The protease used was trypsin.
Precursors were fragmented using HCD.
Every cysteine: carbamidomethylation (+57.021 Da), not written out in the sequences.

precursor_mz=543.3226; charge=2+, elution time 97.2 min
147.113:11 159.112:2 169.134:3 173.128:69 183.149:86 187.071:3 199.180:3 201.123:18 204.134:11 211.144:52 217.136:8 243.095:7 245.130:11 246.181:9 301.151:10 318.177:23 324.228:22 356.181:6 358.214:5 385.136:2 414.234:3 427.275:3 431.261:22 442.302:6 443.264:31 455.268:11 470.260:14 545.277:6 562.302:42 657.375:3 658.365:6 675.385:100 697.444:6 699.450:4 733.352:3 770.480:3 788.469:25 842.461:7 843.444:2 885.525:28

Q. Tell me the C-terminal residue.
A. That is lysine (K).

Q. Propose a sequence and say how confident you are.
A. TVPIIMINGK
Probability correct: 0.99

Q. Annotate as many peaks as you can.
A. 147.11 [y(1) +K]; 204.13 [y(2) +G]; 318.18 [y(3) +N]; 431.26 [y(4) +I]; 562.30 [y(5) +M]; 675.39 [y(6) +I]; 788.47 [y(7) +I]; 885.53 [y(8) +P]; 443.26 [y(8)^2]; 201.12 [b(2) +TV]; 301.15 [y(3)-NH3]; 414.23 [y(4)-NH3]; 545.28 [y(5)-NH3]; 173.13 [a(2)]; 183.15 [internal PI-CO]; 211.14 [internal PI]; 217.14 [internal IM-CO]; 245.13 [internal IM]; 324.23 [internal PII]; 358.21 [internal IIM]; 455.27 [internal PIIM]

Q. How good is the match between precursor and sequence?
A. -0.7 ppm, based on a calculated m/z of 543.3230.

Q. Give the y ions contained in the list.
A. y1, y2, y3, y4, y5, y6, y7 and y8.

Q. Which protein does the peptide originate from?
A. Glutaredoxin (B9G79_12265, A0A1Z3N9Y7, Bdellovibrio bacteriovorus), residues 52 to 61.